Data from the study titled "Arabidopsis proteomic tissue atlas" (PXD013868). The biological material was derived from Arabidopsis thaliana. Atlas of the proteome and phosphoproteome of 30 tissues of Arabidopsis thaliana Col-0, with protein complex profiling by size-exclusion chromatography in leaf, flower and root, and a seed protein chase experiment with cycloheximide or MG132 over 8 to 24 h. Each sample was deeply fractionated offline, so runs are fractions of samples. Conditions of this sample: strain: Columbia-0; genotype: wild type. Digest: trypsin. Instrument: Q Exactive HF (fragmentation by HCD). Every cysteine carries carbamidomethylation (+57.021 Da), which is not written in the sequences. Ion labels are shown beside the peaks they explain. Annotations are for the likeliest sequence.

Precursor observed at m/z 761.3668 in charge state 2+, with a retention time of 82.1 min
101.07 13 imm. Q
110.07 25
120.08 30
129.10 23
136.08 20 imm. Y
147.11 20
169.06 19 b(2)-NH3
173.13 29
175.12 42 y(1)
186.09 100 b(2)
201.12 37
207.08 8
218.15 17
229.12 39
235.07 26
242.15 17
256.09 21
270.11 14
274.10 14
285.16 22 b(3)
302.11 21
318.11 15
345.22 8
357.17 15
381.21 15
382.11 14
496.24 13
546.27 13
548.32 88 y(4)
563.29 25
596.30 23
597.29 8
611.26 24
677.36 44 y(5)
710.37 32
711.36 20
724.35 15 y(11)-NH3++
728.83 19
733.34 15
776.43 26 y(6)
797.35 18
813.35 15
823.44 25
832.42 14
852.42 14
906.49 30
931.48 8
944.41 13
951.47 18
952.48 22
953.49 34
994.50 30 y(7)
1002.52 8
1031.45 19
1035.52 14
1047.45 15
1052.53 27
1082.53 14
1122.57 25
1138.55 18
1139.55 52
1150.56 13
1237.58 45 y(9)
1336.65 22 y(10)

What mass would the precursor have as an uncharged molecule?
(m/z − 1.00728) × 2 = 1520.719 Da.

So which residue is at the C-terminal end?
The residue is arginine (R).

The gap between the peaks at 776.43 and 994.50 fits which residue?
The interval measures 218.07 and matches tryptophan (W) with dioxidation, residue mass 218.07.

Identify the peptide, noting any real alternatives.
GQVDQW(diox)VEPYLR [0.90]

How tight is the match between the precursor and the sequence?
The theoretical value, m/z 761.3703, yields a relative error of -4.5 ppm.

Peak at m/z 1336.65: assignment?
m/z: 1336.65 | Ion: y(10) | Description: the last 10 residues (VDQWVEPYLR), charge 1+

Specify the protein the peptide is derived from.
Importin beta-like SAD2 homolog (At3g59020, F4J738), residues 759 to 770; the same sequence is also encoded elsewhere (other genes: 3).